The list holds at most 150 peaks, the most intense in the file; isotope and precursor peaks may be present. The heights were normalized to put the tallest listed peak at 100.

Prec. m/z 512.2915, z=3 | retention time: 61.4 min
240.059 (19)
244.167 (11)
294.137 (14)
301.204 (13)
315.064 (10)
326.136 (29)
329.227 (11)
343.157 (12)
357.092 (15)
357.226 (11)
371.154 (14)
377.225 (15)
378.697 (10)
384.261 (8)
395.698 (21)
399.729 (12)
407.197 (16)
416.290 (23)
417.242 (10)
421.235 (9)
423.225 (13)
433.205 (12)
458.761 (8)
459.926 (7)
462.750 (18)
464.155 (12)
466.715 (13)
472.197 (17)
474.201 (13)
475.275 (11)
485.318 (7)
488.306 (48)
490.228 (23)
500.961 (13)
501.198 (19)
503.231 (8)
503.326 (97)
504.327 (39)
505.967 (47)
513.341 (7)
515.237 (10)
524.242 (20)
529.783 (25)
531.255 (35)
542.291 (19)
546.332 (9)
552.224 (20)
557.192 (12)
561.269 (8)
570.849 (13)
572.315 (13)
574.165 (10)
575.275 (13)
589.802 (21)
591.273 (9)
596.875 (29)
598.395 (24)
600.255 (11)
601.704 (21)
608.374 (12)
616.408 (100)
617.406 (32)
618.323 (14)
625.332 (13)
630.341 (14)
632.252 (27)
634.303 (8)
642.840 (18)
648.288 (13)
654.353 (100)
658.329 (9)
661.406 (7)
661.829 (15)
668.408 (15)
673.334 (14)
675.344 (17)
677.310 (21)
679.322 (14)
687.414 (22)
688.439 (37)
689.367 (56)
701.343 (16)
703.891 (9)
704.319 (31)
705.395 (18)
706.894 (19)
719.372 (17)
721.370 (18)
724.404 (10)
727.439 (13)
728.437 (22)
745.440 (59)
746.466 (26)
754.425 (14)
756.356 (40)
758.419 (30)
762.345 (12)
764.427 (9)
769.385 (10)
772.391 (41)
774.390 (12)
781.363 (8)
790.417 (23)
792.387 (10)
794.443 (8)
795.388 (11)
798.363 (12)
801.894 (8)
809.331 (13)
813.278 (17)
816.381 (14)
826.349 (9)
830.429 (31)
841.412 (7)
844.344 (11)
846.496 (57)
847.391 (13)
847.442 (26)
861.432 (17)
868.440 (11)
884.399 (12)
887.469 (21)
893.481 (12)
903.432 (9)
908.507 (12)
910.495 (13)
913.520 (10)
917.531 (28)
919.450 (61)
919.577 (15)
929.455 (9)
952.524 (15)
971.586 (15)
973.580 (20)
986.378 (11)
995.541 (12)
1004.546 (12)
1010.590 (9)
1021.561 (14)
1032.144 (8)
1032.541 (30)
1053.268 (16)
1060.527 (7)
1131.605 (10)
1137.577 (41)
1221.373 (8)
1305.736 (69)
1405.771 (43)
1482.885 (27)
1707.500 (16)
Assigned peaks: y3+ +IRK 416.290 | y4+ +S 503.326 | y5+ +L 616.408 | y6+ +E 745.440 | y7+ +T 846.496 | y8+ +A 917.531 | y11++ +NLD 630.341 | y12++ +F 703.891 | b5+ 618.323 | b6+ +A 689.367 | b7+ +T 790.417 | b7++ 395.698 | b8+ +E 919.450 | b9+ +L 1032.541 | y4-H2O+ 485.318 | y5-H2O+ 598.395 | y6-H2O+ 727.439 | y6-NH3+ 728.437 | b7-H2O+ 772.391 | NLD internal 343.157 | FNLD internal 490.228 | y4+ M+1 504.327 | y5+ M+1 617.406
Putative IDs:
* KFNLDATELSIRK: 99%
Modified residues: none
Molecular formula: C68H115N19O21
Explained intensity: 27%
Bonds covered: 8 of 12
Species: Homo sapiens
Residues whose order the peaks leave open: N3-D5, I11-K13

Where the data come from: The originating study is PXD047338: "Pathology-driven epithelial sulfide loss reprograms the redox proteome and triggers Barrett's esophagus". Species sampled: Homo sapiens. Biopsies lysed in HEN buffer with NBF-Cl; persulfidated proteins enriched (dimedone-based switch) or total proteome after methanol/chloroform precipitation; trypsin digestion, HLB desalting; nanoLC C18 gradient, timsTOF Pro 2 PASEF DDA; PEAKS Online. Experimental condition: material: esophageal biopsy. The protease used was trypsin. Instrument: timsTOF Pro 2.